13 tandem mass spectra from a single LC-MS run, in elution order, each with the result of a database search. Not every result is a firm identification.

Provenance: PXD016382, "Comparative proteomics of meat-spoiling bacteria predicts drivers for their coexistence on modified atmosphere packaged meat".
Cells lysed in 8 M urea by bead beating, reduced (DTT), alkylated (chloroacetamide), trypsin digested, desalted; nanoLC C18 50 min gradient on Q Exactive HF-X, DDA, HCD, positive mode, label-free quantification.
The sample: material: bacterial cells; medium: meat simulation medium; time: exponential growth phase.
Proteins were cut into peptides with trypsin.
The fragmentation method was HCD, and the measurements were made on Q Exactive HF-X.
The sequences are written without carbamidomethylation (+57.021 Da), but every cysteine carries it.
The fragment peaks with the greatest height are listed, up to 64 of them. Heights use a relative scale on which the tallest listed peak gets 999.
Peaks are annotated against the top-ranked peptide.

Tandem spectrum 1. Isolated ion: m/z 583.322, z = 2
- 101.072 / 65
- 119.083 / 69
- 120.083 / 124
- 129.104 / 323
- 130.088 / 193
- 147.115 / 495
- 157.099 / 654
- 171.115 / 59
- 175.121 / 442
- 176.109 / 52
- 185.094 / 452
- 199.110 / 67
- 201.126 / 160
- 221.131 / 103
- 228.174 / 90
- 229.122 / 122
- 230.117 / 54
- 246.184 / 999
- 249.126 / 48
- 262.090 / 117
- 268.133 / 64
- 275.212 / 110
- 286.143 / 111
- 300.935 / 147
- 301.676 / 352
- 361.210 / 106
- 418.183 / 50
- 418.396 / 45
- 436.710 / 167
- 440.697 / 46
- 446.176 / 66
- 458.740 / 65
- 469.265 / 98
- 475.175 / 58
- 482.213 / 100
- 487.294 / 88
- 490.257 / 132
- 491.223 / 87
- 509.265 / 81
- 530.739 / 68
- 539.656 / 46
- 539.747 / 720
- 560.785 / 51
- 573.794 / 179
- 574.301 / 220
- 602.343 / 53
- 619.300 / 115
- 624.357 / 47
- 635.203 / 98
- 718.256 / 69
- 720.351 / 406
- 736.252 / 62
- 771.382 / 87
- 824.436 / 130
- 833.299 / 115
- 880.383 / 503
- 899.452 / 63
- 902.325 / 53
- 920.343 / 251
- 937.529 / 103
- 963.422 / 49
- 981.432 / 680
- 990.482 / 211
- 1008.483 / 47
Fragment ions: 147.12 [y1 +K], 275.21 [y2 +K], 487.29 [y4 +PD], 624.36 [y5 +H], 824.44 [y7 +AE], 937.53 [y8 +I], 469.27 [y8²⁺], 229.12 [b2 +EV], 129.10 [y1-H2O], 130.09 [y1-NH3], 201.13 [a2]
Proposed peptides:
1. EVIAEHPDKK (very high, 99%)
Mods: none; Bonds covered: 6 of 9; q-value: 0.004; Species: Carnobacterium maltaromaticum; Order taken from the database: E1-V2, A4-E5, P7-D8

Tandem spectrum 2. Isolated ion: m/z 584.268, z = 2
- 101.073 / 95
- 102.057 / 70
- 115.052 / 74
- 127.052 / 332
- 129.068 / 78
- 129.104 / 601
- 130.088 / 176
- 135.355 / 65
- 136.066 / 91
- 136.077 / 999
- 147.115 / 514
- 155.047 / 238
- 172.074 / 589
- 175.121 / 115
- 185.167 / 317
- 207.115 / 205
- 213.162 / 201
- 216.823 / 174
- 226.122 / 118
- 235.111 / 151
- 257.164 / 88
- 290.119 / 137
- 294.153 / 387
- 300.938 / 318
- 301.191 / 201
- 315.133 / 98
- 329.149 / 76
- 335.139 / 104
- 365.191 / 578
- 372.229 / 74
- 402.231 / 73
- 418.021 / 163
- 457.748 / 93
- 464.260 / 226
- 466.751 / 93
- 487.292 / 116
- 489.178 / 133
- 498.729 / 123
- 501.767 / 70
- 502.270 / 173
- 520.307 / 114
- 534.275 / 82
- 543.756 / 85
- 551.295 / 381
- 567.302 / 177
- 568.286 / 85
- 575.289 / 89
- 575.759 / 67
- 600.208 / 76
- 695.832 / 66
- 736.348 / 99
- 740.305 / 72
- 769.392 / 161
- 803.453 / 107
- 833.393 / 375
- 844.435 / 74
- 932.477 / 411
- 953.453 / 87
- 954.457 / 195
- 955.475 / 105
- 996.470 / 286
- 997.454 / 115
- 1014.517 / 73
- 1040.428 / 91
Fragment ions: 147.12 [y1 +K], 294.15 [y2 +M[Oxidation]], 365.19 [y3 +A], 464.26 [y4 +V], 551.30 [y5 +S], 833.39 [y8 +N[Ammonia-loss]GQ], 996.47 [y9 +Y], 498.73 [y9²⁺], 172.07 [b2 +GN], 335.14 [b3 +Y], 489.18 [b5 +N[Ammonia-loss]G], 129.10 [y1-H2O], 130.09 [y1-NH3], 301.19 [y3-CH4SO], 487.29 [y5-CH4SO], 769.39 [y8-CH4SO], 155.05 [b2-NH3], 600.21 [b6-NH3], 575.76 [p-NH3²⁺], 101.07 [imm Q], 136.08 [imm Y]
Proposed peptides:
1. GNYN[Ammonia-loss]GQSVAM[Oxidation]K (low, 45%)
2. GNYNGQ[Ammonia-loss]SVAM[Oxidation]K (very low, 25%)
3. none of these (very low, 30%)
These differ only in where the modification sits.

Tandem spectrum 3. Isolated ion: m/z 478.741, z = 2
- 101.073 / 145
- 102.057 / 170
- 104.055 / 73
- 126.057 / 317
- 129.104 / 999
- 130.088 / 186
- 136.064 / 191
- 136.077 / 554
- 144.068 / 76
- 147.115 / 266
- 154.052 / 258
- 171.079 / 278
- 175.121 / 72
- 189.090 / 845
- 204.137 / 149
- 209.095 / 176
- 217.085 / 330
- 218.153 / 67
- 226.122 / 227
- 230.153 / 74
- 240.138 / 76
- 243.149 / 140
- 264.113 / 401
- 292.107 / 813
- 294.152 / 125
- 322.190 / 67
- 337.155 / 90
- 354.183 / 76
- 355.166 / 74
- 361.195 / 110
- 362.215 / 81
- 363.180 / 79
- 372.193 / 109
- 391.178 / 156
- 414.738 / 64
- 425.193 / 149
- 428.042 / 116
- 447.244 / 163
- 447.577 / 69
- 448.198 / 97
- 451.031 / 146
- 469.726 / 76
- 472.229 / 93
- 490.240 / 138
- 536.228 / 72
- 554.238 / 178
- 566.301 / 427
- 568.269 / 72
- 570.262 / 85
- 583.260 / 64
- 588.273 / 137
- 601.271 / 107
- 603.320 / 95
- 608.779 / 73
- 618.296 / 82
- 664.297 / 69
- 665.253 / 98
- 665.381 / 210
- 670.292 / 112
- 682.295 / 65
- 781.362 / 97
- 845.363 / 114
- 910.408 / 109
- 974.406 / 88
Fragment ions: 147.12 [y1 +K], 204.14 [y2 +G], 566.30 [y6], 292.11 [b3 +N[Ammonia-loss]GH], 391.18 [b4 +V], 448.20 [b5 +G], 129.10 [y1-H2O], 130.09 [y1-NH3], 264.11 [a3], 363.18 [a4], 361.20 [int VGFG]
Proposed peptides:
1. N[Ammonia-loss]GHVGFGTGK (moderate, 70%)
2. none of these (very low, 30%)

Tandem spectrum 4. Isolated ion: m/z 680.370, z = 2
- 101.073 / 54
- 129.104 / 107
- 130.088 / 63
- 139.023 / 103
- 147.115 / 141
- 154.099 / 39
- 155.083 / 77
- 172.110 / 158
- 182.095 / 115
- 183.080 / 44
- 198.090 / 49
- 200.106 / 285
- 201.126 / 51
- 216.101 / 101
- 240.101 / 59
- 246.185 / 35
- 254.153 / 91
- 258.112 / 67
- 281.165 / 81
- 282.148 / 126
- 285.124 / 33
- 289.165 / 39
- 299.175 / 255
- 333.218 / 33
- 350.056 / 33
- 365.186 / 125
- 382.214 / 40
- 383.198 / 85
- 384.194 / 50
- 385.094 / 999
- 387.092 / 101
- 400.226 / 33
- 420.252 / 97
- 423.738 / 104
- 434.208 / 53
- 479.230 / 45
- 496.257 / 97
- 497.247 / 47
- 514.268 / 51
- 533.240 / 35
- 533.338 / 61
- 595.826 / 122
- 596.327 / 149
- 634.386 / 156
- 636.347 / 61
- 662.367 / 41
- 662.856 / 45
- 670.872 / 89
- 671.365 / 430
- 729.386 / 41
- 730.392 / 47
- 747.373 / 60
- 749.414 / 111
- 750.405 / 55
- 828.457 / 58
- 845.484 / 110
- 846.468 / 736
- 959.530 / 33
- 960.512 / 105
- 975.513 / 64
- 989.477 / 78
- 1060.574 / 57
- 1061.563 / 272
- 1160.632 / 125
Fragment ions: 147.12 [y1 +K], 246.19 [y2 +V], 333.22 [y3 +S], 420.25 [y4 +S], 533.34 [y5 +I], 634.39 [y6 +T], 749.41 [y7 +N[Deamidated]], 846.47 [y8 +P], 423.74 [y8²⁺], 960.51 [y9 +N], 1061.56 [y10 +T], 1160.63 [y11 +V], 200.11 [b2 +QA], 299.18 [b3 +V], 400.23 [b4 +T], 514.27 [b5 +N], 129.10 [y1-H2O], 130.09 [y1-NH3], 828.46 [y8-H2O], 182.10 [b2-H2O], 183.08 [b2-NH3], 281.17 [b3-H2O], 282.15 [b3-NH3], 382.21 [b4-H2O], 383.20 [b4-NH3], 496.26 [b5-H2O], 497.25 [b5-NH3], 101.07 [a1], 172.11 [a2], 671.37 [p-H2O²⁺], 198.09 [int TN-H2O], 201.13 [int VT], 216.10 [int TN]
Proposed peptides:
1. QAVTNPN[Deamidated]TISSVK (very high, 99%)
Mods: deamidation on N7; Bonds covered: 11 of 12; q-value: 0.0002; Species: Carnobacterium maltaromaticum; Order taken from the database: Q1-A2

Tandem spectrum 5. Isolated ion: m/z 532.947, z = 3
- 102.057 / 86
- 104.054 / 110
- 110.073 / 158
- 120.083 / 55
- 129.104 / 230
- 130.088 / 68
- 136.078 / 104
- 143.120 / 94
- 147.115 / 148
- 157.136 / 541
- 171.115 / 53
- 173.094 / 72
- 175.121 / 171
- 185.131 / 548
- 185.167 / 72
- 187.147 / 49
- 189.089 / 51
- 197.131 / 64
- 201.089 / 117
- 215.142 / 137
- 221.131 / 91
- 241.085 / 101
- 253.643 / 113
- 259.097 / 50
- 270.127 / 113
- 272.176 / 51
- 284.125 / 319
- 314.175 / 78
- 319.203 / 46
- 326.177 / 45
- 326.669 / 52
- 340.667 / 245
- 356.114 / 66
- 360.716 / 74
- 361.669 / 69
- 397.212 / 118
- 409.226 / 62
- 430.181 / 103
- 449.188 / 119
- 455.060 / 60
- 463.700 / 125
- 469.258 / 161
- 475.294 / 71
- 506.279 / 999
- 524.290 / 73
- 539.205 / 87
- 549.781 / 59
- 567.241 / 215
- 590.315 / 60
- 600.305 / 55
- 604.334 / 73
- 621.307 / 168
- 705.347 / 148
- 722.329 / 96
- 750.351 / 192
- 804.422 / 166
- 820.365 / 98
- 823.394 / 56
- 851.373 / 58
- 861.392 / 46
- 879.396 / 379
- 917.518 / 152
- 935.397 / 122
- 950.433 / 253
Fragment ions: 147.12 [y1 +K], 319.20 [y3 +TA], 705.35 [y7], 804.42 [y8 +V], 430.18 [b4], 567.24 [b5 +H], 284.13 [b5²⁺], 340.67 [b6²⁺ +I], 397.21 [b7²⁺ +L], 129.10 [y1-H2O], 130.09 [y1-NH3], 102.06 [imm E], 104.05 [imm M], 110.07 [imm H]
Proposed peptides:
1. M[Oxidation]T[Dehydrated]AQHILVADEATAK (high, 85%)
2. none of these (very low, 15%)
Mods: oxidation on M1 and dehydration on T2; Bonds covered: 7 of 14; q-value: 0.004; Species: Carnobacterium maltaromaticum; Order taken from the database: M1-Q4, A9-A12, T13-A14

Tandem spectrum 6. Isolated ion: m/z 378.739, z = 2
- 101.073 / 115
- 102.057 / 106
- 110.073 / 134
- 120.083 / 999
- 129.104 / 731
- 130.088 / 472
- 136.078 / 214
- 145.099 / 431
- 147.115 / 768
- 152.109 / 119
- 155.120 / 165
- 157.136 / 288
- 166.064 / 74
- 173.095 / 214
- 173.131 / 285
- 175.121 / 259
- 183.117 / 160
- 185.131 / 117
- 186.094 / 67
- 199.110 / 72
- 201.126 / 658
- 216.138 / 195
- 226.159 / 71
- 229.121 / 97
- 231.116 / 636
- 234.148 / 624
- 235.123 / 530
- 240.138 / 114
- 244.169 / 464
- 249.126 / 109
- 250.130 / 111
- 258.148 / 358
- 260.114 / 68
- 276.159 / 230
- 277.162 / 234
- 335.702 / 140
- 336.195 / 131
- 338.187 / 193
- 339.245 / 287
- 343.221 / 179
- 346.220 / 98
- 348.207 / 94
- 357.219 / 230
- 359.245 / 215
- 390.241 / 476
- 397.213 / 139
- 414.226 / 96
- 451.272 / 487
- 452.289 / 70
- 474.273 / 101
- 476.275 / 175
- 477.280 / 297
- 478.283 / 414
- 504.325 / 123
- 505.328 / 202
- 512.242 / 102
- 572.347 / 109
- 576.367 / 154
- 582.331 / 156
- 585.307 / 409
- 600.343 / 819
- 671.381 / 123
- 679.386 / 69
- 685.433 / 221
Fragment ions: 147.12 [y1 +K], 234.15 [y2 +S], 390.24 [y4 +GV], 572.35 [y6 +S[Dehydrated]L], 685.43 [y7 +I], 343.22 [y7²⁺], 185.13 [b2 +AI], 129.10 [y1-H2O], 130.09 [y1-NH3], 216.14 [y2-H2O], 157.14 [a2], 226.16 [a3], 240.14 [int S[Dehydrated]LG], 357.22 [int LGVS]
Proposed peptides:
1. AIS[Dehydrated]LGVSK (high, 85%)
2. none of these (very low, 15%)
Mods: dehydration on S3; Bonds covered: 5 of 7; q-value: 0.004; Order taken from the database: S3-L4, G5-V6

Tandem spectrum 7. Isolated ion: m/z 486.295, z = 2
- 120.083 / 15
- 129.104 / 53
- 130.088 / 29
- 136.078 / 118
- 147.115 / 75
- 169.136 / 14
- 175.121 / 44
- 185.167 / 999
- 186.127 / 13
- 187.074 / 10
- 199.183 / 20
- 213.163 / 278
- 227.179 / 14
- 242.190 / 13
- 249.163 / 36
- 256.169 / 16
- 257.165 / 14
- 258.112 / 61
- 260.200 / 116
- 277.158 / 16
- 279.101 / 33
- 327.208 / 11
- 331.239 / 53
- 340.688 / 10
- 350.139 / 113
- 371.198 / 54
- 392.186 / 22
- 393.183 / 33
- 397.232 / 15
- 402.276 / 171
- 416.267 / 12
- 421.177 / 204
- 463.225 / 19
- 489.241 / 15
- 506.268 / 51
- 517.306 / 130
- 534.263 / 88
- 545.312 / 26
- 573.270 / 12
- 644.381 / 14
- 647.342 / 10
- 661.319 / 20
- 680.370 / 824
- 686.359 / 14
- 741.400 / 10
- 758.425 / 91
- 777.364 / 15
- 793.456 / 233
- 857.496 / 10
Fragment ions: 175.12 [y1 +R], 416.27 [y3 +LQ], 545.31 [y4 +E], 644.38 [y5 +V], 758.43 [y6 +N], 857.50 [y7 +V], 213.16 [b2 +LV], 327.21 [b3 +N], 741.40 [y6-NH3], 185.17 [a2], 371.20 [int ELQ]
Proposed peptides:
1. LVNVELQR at M+1 (high, 90%)
Mods: none; Bonds covered: 6 of 7; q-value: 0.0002; Species: Carnobacterium maltaromaticum; Order taken from the database: L6-Q7

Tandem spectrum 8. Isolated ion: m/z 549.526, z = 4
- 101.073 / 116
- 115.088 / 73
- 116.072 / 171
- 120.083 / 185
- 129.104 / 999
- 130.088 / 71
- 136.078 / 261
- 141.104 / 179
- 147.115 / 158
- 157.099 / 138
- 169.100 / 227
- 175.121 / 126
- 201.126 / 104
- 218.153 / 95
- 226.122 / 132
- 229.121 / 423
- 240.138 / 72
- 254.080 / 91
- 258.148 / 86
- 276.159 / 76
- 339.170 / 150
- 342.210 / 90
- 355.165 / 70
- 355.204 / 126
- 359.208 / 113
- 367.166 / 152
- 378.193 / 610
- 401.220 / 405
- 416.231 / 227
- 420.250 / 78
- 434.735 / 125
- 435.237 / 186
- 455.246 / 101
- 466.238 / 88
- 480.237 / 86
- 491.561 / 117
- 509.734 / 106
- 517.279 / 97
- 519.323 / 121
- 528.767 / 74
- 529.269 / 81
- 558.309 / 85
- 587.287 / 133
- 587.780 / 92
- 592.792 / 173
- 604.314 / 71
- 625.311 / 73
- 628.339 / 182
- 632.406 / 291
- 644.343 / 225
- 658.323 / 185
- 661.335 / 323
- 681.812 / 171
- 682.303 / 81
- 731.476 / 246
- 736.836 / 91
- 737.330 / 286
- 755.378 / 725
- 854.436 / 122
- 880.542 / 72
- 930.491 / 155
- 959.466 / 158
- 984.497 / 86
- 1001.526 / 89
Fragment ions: 175.12 [y1 +R], 359.21 [y3 +PS], 416.23 [y4 +G], 517.28 [y5 +T], 604.31 [y6 +S], 661.34 [y7 +G], 959.47 [b7], 480.24 [b7²⁺], 528.77 [b8²⁺ +P], 592.79 [b9²⁺ +Q], 587.29 [y6-NH3], 101.07 [imm Q], 120.08 [imm F], 136.08 [imm Y], 529.27 [b8²⁺ iso1]
Proposed peptides:
1. FIHHYNFPQYSVGSTGPSR at M+1 (very high, 99%)
Mods: none; Bonds covered: 9 of 18; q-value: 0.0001; Order taken from the database: F1-F7, Y10-V12, P17-S18

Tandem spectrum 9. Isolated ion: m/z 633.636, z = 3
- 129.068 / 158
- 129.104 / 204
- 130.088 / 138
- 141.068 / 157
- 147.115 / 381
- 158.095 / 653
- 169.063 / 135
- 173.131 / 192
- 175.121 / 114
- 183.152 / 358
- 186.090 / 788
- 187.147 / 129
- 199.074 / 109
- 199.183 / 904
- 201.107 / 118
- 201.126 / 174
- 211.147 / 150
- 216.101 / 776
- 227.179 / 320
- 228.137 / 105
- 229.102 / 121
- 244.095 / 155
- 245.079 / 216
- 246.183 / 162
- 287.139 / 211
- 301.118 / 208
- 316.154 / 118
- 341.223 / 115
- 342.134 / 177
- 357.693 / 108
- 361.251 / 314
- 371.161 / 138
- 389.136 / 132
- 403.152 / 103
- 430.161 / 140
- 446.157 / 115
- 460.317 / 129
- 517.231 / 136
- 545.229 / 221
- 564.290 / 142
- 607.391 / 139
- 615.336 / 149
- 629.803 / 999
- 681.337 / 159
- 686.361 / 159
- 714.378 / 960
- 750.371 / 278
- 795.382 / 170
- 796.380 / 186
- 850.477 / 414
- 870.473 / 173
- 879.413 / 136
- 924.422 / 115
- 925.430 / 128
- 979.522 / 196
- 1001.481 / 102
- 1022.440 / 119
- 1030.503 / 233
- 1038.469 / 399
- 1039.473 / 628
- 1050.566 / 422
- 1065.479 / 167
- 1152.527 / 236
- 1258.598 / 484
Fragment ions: 175.12 [y1 +R], 714.38 [y6], 357.69 [y6²⁺], 870.47 [y8 +GV], 1030.50 [y9 +C], 1258.60 [y11 +PM], 629.80 [y11²⁺], 186.09 [b2 +NA], 301.12 [b3 +D], 430.16 [b4 +E], 169.06 [b2-NH3], 158.10 [a2], 342.13 [int DEP], 389.14 [int PMC], 446.16 [int PMCG], 545.23 [int PMCGV]
Proposed peptides:
1. NADEPIPMCGVPYHAAR at M+1 (very high, 99%)
Mods: only the fixed ones; Bonds covered: 8 of 16; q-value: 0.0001; Species: Carnobacterium maltaromaticum; Order taken from the database: N1-A2, P5-I6, P7-M8, G10-V11, P12-A16

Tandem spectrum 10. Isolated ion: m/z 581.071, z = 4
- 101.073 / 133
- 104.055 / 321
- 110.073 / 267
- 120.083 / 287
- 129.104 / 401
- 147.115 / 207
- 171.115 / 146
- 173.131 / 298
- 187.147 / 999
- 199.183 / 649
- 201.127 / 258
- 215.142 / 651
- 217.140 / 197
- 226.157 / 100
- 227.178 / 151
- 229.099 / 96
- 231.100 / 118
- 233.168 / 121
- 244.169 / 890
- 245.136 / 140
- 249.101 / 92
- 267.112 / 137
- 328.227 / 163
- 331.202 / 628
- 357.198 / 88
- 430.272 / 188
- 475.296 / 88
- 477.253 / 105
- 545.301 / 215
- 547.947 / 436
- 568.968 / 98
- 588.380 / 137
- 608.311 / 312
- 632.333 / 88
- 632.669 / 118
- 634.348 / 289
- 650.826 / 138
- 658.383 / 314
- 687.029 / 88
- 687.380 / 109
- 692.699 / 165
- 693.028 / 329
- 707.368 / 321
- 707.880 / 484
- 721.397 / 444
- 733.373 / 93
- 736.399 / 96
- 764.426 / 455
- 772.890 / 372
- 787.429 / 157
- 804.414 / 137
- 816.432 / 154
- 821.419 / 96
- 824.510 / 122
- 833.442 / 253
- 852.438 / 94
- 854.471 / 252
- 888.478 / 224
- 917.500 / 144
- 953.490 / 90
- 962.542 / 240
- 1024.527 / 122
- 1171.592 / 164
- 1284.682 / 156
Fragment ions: 147.12 [y1 +K], 475.30 [y4 +LNT], 588.38 [y5 +L], 824.51 [y7 +HV], 632.33 [y16³⁺], 736.40 [y19³⁺ +IQA], 227.18 [b2 +LI], 821.42 [b7], 129.10 [y1-H2O], 199.18 [a2], 101.07 [imm Q], 110.07 [imm H], 120.08 [imm F], 632.67 [y16³⁺ iso1]
Proposed peptides:
1. LIQAHEETADLFQHVLLNTK at M+1 (high, 90%)
Mods: none; Bonds covered: 8 of 19; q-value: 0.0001; Species: Carnobacterium maltaromaticum; Order taken from the database: Q3-A4, H5-E7, T8-Q13, H14-V15, L17-T19

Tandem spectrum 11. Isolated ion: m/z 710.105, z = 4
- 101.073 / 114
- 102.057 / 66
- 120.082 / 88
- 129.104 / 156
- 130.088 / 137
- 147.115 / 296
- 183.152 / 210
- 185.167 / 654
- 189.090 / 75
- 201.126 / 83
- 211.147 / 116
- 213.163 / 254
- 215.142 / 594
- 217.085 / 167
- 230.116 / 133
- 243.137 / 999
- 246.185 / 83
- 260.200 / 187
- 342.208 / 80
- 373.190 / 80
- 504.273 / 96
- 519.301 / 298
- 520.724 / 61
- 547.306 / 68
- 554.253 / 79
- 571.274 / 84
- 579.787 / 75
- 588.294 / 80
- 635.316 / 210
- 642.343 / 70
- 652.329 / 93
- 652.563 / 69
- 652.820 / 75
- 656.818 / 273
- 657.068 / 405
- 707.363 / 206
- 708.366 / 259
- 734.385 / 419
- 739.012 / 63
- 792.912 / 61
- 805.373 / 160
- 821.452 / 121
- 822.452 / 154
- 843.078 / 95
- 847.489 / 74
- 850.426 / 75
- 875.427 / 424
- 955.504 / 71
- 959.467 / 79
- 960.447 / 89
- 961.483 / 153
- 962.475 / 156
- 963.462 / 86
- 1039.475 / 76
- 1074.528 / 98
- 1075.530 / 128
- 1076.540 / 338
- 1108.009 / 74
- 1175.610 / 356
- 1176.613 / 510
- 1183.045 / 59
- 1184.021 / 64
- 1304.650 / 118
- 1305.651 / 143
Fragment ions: 147.12 [y1 +K], 260.20 [y2 +L], 642.34 [y10²⁺], 792.91 [y13²⁺ +TAE], 850.43 [y14²⁺ +D], 959.47 [y16²⁺ +SM], 1039.48 [y17²⁺ +C], 1108.01 [y18²⁺ +H], 739.01 [y18³⁺], 805.37 [y20³⁺ +AQ], 843.08 [y21³⁺ +L], 875.43 [y22³⁺ +P], 656.82 [y22⁴⁺], 213.16 [b2 +LV], 129.10 [y1-H2O], 130.09 [y1-NH3], 185.17 [a2], 547.31 [int PLAQH], 101.07 [imm Q], 102.06 [imm E], 120.08 [imm F], 657.07 [y22⁴⁺ iso1]
Proposed peptides:
1. LVPLAQHCSMDTAEFFSDRLEELK at M+1 (high, 85%)
2. LVPLAQ[Deamidated]HCSMDTAEFFSDRLEELK (very low, 5%)
The extra dalton could be deamidation or an isotope peak.
Mods: only the fixed ones; Bonds covered: 11 of 23; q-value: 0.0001; Species: Carnobacterium maltaromaticum; Order taken from the database: L1-V2, A5-Q6, S9-M10, T12-E14, F15-E22

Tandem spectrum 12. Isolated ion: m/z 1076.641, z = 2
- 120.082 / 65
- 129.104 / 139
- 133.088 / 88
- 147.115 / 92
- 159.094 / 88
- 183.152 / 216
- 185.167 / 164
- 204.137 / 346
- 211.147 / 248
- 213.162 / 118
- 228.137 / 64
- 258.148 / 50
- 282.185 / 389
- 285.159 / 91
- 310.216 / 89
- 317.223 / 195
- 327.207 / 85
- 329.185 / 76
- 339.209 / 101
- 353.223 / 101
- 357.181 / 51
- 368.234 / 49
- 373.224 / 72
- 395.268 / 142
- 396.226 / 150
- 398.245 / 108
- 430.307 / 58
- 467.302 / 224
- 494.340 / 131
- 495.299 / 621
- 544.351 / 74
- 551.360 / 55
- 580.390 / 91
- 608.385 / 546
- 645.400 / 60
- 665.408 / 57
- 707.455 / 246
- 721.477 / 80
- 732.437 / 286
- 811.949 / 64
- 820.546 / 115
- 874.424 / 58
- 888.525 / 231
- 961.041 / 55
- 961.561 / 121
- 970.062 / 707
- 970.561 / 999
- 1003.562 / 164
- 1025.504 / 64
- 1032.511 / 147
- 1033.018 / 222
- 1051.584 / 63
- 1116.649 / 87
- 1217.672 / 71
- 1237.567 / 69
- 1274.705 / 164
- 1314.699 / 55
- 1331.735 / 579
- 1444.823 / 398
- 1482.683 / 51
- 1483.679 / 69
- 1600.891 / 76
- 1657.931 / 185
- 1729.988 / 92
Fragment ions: 147.12 [y1 +K], 204.14 [y2 +G], 317.22 [y3 +I], 430.31 [y4 +L], 544.35 [y5 +N], 645.40 [y6 +T], 732.44 [y7 +S], 888.53 [y9 +GV], 1003.56 [y10 +D], 1116.65 [y11 +I], 1274.71 [y13 +GT], 1331.74 [y14 +G], 1444.82 [y15 +I], 1600.89 [y17 +GV], 1657.93 [y18 +G], 970.06 [y21²⁺ +PLA], 213.16 [b2 +LV], 310.22 [b3 +P], 494.34 [b5 +LA], 551.36 [b6 +G], 608.39 [b7 +G], 707.46 [b8 +V], 820.55 [b9 +I], 129.10 [y1-H2O], 1314.70 [y14-NH3], 961.04 [y21-H2O²⁺], 185.17 [a2], 580.39 [a7], 183.15 [int PL-CO], 211.15 [int PL], 228.14 [int NL], 282.19 [int PLA], 285.16 [int AGGV], 327.21 [int GGVI], 329.19 [int TNL], 339.21 [int PLAG], 396.23 [int PLAGG], 398.25 [int NLIG], 495.30 [int PLAGGV], 970.56 [y21²⁺ iso1]
Proposed peptides:
1. LVPLAGGVIGGTIDGVSTNLIGK at M+1 (very high, 99%)
Mods: none; Bonds covered: 18 of 22; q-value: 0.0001; Species: Carnobacterium maltaromaticum; Order taken from the database: L1-V2, L4-A5, G11-T12, G15-V16

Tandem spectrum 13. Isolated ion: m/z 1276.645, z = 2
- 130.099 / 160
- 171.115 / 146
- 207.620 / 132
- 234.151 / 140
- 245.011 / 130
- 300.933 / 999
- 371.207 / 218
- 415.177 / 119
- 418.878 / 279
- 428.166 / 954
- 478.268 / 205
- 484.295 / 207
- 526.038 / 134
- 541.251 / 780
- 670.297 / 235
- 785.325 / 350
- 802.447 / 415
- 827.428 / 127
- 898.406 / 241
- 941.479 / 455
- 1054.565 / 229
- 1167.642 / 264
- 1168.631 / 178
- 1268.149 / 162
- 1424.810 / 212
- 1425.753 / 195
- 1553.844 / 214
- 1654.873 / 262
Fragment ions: 234.15 [y2 +SK], 371.21 [y3 +H], 484.30 [y4 +L], 827.43 [y7 +DID], 941.48 [y8 +N], 1054.57 [y9 +I], 1167.64 [y10 +L], 1424.81 [y13 +GSL], 1553.84 [y14 +E], 1654.87 [y15 +T], 428.17 [b4], 541.25 [b5 +L], 670.30 [b6 +E], 785.33 [b7 +D], 898.41 [b8 +I], 1268.15 [p-NH3²⁺], 171.12 [int GL]
Proposed peptides:
1. CIN[Ammonia-loss]GLEDITEGSLLINDIDLHSK (moderate, 70%)
2. none of these (very low, 30%)